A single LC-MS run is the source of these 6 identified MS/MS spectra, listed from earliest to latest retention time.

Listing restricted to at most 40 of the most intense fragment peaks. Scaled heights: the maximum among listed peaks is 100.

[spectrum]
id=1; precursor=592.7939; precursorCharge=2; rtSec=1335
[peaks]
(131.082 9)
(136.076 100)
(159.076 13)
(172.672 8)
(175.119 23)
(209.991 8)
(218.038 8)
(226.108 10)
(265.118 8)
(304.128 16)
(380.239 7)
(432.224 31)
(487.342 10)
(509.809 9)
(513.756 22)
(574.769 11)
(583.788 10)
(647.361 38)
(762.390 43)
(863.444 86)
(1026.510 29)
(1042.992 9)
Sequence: GTYTDC(+57.02)AIKR (0.99)
PTMs: carbamidomethylation on C6
Intensity explained: 86%
Order not shown by the fragments: G1-T2, A7-K9
What each peak is:
a2 131.082
imm Y 136.076
b2 159.076
y1 175.119
int(TY) 265.118
b3-H2O 304.128
y7 2+ 432.224
y4 487.342
y8 2+ 513.756
precursor-H2O 2+ 583.788
y5 647.361
y6 762.390
y7 863.444
y8 1026.510

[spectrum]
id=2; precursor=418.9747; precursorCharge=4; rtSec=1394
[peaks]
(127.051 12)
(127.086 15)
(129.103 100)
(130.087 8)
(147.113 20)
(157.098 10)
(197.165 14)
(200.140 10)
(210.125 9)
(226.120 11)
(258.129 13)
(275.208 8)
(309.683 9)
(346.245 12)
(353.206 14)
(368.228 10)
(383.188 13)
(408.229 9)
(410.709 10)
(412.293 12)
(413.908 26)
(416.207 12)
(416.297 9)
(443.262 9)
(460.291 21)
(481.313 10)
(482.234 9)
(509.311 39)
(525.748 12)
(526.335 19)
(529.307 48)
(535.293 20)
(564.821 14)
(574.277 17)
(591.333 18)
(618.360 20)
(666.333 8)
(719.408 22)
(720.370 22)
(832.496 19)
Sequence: KILGNPSNEEMNAKK (0.99)
PTMs: none
Intensity explained: 51%
Protein match: Calglandulin (MYL1, A0A6J0SRC1)
Order not shown by the fragments: K1-G4, N8-E9
What each peak is:
y1-H2O 129.103
y1-NH3 130.087
y1 147.113
y2 275.208
y3 346.245
y10 3+ 383.188
b4 412.293
y7-H2O 2+ 416.207
y4-NH3 443.262
y4 460.291
y8 2+ 482.234
b5-NH3 509.311
y9 2+ 525.748
b5 526.335
y10 2+ 574.277
y5 591.333
y6 720.370

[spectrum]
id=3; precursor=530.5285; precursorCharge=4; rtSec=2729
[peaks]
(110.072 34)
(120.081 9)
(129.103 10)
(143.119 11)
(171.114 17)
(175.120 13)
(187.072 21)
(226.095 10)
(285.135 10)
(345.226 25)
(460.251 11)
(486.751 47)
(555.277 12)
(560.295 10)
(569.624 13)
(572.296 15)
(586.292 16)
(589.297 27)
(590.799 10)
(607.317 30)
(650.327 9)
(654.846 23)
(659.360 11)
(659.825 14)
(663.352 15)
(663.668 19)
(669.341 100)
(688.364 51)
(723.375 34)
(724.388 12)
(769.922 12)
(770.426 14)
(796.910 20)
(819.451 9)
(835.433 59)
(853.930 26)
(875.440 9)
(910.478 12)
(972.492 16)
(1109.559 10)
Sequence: IGELNFHKAHHFVEDVAR (0.99)
PTMs: none
Intensity explained: 78%
Protein match: Collagen alpha-2(VI) chain isoform X1 (COL6A2, A0A6J0VF06)
Order not shown by the fragments: V16-A17
What each peak is:
imm H 110.072
imm F 120.081
a2 143.119
b2 171.114
y1 175.120
int(GE) 187.072
int(FH) 285.135
y3 345.226
y4 460.251
y8 2+ 486.751
y9 2+ 555.277
y14 3+ 569.624
y5 589.297
y10 2+ 590.799
y15 3+ 607.317
y16 3+ 650.327
y11 2+ 654.846
y17 3+ 669.341
y6 688.364
y12 2+ 723.375
y13 2+ 796.910
y7 835.433
y14 2+ 853.930
y15 2+ 910.478
y8 972.492
y9 1109.559

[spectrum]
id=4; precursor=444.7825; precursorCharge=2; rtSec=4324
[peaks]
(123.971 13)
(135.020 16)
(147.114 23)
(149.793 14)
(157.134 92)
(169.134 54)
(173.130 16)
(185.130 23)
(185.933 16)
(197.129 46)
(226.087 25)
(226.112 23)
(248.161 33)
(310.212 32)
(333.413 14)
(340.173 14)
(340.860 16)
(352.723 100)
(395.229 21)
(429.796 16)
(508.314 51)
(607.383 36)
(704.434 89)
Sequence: ALPVLFTK (0.99)
PTMs: none
Intensity explained: 77%
Protein match: Obscurin isoform X1 (OBSCN, A0ABM5GMK9)
Order not shown by the fragments: A1-L2
What each peak is:
y1 147.114
a2 157.134
int(PV-CO) 169.134
b2 185.130
int(PV) 197.129
y2 248.161
int(LPV) 310.212
y6 2+ 352.723
y3 395.229
y4 508.314
y5 607.383
y6 704.434

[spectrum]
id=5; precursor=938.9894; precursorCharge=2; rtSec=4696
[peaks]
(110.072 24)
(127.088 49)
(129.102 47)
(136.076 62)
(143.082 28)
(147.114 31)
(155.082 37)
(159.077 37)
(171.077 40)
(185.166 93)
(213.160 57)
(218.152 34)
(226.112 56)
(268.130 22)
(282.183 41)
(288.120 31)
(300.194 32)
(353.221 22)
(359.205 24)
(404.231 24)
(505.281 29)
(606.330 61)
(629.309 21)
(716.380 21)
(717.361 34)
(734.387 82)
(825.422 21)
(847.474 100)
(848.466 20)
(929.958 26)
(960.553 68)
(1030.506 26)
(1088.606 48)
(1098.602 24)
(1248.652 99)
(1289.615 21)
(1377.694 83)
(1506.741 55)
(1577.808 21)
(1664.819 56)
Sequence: VLSAEEC(+57.02)QLIQTTWAK (0.90)
PTMs: carbamidomethylation on C7
Intensity explained: 71%
Protein match: Hemoglobin subunit alpha-D-like (LOC140702511, A0ABM5EZL1)
Order not shown by the fragments: V1-L2
What each peak is:
y1-H2O 129.102
y1 147.114
int(SA) 159.077
a2 185.166
b2 213.160
y2 218.152
b3-H2O 282.183
int(SAE) 288.120
b3 300.194
b4-H2O 353.221
y3 404.231
y4 505.281
y5 606.330
y6-H2O 716.380
y6-NH3 717.361
y6 734.387
y7 847.474
y8 960.553
b9 1030.506
y9 1088.606
y10 1248.652
y11 1377.694
y12 1506.741
y14 1664.819

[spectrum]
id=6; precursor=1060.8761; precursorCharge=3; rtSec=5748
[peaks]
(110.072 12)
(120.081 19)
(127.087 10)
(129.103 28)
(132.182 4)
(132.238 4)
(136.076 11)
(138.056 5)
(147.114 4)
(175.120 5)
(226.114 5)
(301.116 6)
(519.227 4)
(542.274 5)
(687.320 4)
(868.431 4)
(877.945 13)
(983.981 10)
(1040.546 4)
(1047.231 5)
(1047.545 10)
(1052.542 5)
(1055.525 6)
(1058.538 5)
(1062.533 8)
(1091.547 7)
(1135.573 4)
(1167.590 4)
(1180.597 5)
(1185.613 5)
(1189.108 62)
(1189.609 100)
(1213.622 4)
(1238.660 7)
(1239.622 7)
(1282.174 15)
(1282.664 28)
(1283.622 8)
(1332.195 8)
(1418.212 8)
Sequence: FAQGDVSVPVTIPDSITEWRAGAFC(+57.02)LSTR (0.90)
PTMs: carbamidomethylation on C25
Intensity explained: 57%
Protein match: Alpha-2-macroglobulin-like (LOC110091340, A0ABM5FGL5)
Order not shown by the fragments: F1-D5, P9-T11, P13-D14, S15-A21, G22-T28
What each peak is:
imm F 120.081
y1 175.120
int(QGD) 301.116
b5 519.227
b7-H2O 687.320
y15 2+ 877.945
y17 2+ 983.981
y18 2+ 1040.546
b20-NH3 2+ 1091.547
b21 2+ 1135.573
y21-NH3 2+ 1180.597
y21 2+ 1189.108
y21 2+ M+1 1189.609
y22 2+ 1238.660
y23 2+ 1282.174

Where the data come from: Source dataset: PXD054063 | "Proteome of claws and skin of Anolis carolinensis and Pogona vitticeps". Organisms in this study: Anolis carolinensis and Pogona vitticeps. Sample details: material: back skin. Protease for the digest: trypsin. Which instrument and fragmentation? Orbitrap Exploris 480 and HCD.